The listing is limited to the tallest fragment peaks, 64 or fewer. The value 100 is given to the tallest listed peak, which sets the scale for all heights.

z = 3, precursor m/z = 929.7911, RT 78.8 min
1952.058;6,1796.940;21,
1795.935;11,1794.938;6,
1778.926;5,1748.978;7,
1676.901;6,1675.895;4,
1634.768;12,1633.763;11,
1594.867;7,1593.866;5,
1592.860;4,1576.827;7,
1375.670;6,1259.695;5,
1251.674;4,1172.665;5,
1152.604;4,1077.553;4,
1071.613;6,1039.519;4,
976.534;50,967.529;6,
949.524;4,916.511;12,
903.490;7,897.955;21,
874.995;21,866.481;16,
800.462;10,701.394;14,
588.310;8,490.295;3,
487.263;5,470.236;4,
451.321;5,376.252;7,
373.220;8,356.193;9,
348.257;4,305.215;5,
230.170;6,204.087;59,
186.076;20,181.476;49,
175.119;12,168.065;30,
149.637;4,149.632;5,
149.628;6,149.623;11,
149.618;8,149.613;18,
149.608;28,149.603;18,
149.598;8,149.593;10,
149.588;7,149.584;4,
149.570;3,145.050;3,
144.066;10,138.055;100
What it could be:
1. [+304.2071]-ANSTGTLVITNPTR carrying about 1038 Da of N-glycan of unsettled composition, probable, 90%
Ion assignments:
175.119,y1 +R
373.220,y3 +PT
487.263,y4 +N
588.310,y5 +T
701.394,y6 +I
800.462,y7 +V
1071.613,y10 +GTL
1172.665,y11 +T
1259.695,y12 +S
376.252,b1 +[+304.2071]-A
490.295,b2 +N
949.524,b7
356.193,y3-NH3
470.236,y4-NH3
348.257,a1
138.055,ox HexNAc fragment
144.066,ox HexNAc fragment
168.065,ox HexNAc-2H2O
186.076,ox HexNAc-H2O
204.087,ox HexNAc
874.995,Y0 2+
976.534,Y1 2+
1748.978,Y0
1952.058,Y1
305.215,intact tag

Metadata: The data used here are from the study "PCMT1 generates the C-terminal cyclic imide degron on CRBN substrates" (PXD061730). Species listed for the study: Homo sapiens and Mus musculus. Sample details: run type: fraction series; material: hippocampus; tmt channels: wild type and Crbn knockout mice (4 each); fraction: 7. Digestion protease: trypsin. Acquisition: HCD on Orbitrap Eclipse.